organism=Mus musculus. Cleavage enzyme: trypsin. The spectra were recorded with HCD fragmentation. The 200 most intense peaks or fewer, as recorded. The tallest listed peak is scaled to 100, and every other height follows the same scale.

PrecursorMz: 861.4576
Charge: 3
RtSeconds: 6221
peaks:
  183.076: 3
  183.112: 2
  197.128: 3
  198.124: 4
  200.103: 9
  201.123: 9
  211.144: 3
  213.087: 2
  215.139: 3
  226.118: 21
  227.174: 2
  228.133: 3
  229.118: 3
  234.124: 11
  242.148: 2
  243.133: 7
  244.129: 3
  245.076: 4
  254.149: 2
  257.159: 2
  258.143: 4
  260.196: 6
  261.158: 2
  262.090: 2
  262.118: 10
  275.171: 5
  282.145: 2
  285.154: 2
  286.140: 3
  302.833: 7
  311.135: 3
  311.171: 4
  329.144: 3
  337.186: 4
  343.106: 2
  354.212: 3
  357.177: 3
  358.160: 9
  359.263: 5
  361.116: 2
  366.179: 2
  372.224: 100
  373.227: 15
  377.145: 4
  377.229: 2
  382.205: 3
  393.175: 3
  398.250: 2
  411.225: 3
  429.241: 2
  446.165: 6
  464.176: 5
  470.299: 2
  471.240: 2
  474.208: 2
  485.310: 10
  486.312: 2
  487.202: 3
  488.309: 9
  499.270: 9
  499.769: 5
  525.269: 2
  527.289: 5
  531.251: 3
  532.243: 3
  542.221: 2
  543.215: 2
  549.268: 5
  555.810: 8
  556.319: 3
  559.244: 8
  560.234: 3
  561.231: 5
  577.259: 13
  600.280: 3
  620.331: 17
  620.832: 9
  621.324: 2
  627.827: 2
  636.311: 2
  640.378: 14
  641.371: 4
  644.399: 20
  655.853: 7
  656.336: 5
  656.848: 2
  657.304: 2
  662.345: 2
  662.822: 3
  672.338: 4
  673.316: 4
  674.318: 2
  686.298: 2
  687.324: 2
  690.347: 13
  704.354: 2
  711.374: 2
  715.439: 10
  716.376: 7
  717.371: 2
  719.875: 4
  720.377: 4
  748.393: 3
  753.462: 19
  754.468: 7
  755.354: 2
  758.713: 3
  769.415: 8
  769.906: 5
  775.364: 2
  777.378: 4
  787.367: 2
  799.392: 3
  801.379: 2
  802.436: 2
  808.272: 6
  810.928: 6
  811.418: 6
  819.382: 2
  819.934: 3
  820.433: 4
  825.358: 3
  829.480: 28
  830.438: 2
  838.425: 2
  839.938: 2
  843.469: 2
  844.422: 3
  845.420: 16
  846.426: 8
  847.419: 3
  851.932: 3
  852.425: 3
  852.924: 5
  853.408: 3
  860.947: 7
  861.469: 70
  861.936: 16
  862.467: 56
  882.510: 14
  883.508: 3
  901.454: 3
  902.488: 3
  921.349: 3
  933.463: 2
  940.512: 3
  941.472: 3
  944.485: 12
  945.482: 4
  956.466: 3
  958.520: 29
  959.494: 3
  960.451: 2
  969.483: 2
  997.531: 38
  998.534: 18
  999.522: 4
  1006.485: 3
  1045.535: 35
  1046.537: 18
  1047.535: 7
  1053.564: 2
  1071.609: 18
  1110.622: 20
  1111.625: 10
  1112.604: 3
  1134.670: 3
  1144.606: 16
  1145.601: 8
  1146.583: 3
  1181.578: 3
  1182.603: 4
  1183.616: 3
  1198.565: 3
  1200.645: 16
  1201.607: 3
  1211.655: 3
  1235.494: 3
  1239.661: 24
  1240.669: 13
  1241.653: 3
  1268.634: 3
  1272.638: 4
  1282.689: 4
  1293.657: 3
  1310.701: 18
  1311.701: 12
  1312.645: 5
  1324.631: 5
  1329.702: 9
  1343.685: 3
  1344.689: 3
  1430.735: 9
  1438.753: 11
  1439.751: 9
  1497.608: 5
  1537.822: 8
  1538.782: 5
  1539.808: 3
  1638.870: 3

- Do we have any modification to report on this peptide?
  Yes, the following: carbamidomethylation on C17.

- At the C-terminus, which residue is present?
  K = lysine.

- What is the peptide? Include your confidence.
  RIQEIIEDLEAQVTVEC(+57.02)AIPQK
Confidence: very strong
Other candidates: nothing close

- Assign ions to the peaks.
  internal VT-H2O 183.11; internal PQ-CO 198.12; internal AQ 200.10; internal VT 201.12; internal IP 211.14; internal EI-CO 215.14; internal PQ 226.12; internal II 227.17; internal QV 228.13; internal DL 229.12; internal IQ 242.15; internal EI 243.13; internal ED 245.08; y2-H2O 257.16; y2-NH3 258.14; y2 275.17; internal EAQ-H2O 311.14; internal EAQ 329.14; internal EC(+57.02)A-H2O 343.11; y3-H2O 354.21; internal IED 358.16; internal EC(+57.02)A 361.12; y3 372.22; y3 isotope 373.23; b6++ 377.23; b3 398.25; y4 485.31; y4 isotope 486.31; internal EDLE 487.20; b8++ 499.27; b8++ isotope 499.77; b4 527.29; b9++ 555.81; b10++ 620.33; b10++ isotope 620.83; y11-H2O++ 627.83; b5 640.38; b11++ 655.85; b12-NH3++ 711.37; y6 716.38; b12++ 719.88; b12++ isotope 720.38; b6 753.46; b6 isotope 754.47; b13++ 769.42; b14-H2O++ 810.93; b14-NH3++ 811.42; b14++ 819.93; b14++ isotope 820.43; y7 845.42; y7 isotope 846.43; b7 882.51; b7 isotope 883.51; y8 944.49; y8 isotope 945.48; b8 997.53; b8 isotope 998.53; y9 1045.54; y9 isotope 1046.54; y9 2nd isotope 1047.54; b9 1110.62; b9 isotope 1111.63; y10 1144.61; y10 isotope 1145.60; b10 1239.66; b10 isotope 1240.67; b11-NH3 1293.66; b11 1310.70; b11 isotope 1311.70; y12 1343.69; y12 isotope 1344.69; b12 1438.75; b12 isotope 1439.75; b13 1537.82; b14 1638.87

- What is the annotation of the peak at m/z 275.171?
  Identity of m/z 275.171: y2 - the last 2 residues (QK), charge 1+.

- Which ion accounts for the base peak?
  m/z 372.224, ion y3, the last 3 residues (PQK), charge 1+.

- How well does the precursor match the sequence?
  The calculated m/z is 861.4547, so the error is +3.4 ppm.